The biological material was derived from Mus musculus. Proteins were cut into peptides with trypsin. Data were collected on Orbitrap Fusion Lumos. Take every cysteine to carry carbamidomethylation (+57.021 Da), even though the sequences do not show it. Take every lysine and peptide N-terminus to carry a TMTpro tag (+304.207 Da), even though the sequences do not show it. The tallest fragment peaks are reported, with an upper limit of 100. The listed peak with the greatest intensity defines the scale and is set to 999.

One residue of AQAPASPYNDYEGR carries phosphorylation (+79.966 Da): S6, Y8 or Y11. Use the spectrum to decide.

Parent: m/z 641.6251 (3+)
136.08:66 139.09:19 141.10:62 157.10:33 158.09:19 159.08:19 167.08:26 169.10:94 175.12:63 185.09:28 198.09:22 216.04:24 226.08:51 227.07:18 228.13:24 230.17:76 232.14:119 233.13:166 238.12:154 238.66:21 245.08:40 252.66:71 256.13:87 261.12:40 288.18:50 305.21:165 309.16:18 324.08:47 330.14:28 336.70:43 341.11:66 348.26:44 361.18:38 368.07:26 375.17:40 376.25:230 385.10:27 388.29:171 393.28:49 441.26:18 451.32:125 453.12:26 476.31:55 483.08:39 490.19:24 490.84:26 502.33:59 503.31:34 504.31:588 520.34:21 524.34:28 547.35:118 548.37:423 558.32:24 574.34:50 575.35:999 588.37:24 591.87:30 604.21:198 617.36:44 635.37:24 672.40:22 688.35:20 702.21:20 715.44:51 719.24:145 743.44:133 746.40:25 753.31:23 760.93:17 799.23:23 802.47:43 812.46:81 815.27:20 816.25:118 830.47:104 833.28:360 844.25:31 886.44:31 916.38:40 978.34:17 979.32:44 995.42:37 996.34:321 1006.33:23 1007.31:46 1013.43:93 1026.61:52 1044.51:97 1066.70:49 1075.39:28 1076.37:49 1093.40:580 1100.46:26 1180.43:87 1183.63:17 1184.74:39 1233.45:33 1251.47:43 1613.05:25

The modification must be on Y11, not on Y8, to fit y4 at 604.21, y5 at 719.24 and y6 at 833.28. For y6 at 833.28, y7 at 996.34 and y8 at 1093.40, Y11 gives a match and placement on S6 gives none. The modification is assigned to Y11: AQAPASPYNDY(+79.97)EGR.

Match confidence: almost certain
Labelled peaks: b3 575.35, b2 504.31, y8 1093.40, y6 833.28, y7 996.34, b1 376.25, y4 604.21, int(PY-CO) 233.13, cleaved tag 305.21, int(PAS-H2O) 238.12, y5 719.24, b5 743.44, y2 232.14, y6-NH3 816.25, a3 547.35, b6 830.47, int(AP) 169.10, int(PAS) 256.13, y9 1180.43, b6-H2O 812.46, imm. Y 136.08, y1 175.12, int(AP-CO) 141.10, a2 476.31, a5 715.44, y8-NH3 1076.37, y7-NH3 979.32, a1 348.26, a6 802.47, y10 1251.47, int(PYN) 375.17, int(PY) 261.12, y3 361.18, y10-H2O 1233.45, int(SP-CO) 157.10, y8-H2O 1075.39, int(SP) 185.09, int(SP-H2O) 167.08, imm. Y(ph) 216.04, b3-NH3 558.32, int(PYND) 490.19, b4 672.40, y6-H2O 815.27, y5-NH3 702.21, int(AS) 159.08, y1-NH3 158.09, y7-H2O 978.34